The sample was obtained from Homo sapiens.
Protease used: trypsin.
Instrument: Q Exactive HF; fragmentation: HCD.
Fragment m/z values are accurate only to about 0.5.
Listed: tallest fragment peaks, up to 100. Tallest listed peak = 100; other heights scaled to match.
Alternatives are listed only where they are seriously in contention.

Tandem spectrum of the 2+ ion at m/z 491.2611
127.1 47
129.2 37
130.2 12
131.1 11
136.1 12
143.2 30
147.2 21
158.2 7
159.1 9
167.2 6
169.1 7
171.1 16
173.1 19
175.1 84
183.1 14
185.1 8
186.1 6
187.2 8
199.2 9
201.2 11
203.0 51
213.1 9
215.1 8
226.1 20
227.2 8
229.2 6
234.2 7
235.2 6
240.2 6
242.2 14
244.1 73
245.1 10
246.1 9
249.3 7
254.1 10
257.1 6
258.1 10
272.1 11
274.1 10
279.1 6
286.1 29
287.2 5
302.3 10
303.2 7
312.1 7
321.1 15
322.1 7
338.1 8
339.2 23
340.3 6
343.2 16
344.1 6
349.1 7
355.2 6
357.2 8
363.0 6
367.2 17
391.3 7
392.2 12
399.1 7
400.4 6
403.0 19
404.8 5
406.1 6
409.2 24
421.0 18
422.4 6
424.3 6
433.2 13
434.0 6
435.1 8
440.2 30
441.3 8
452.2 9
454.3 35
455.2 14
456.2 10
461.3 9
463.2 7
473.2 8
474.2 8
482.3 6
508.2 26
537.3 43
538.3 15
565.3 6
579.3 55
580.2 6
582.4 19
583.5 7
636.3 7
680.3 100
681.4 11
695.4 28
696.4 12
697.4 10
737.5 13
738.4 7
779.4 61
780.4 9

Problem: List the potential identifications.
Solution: AMVTAVAYR
Posterior probability: 0.99

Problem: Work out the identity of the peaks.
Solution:
680.3,y6
175.1,y1 or a2
779.4,y7
579.3,y5
203.0,b2
508.2,y4
409.2,y3
321.1,y2-17
136.1,immonium Y
681.4,y6 isotope
274.1,a3
780.4,y7 isotope
338.1,y2
185.1,b2-18
391.3,y3-18
580.2,y5 isotope

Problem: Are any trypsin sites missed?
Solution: Count: 0.

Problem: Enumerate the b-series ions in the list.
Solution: b2.

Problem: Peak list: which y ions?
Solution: y2, y3, y4, y5, y6 and y7.

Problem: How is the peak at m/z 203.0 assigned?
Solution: m/z 203.0, ion b2, the first 2 residues (AM), charge 1+.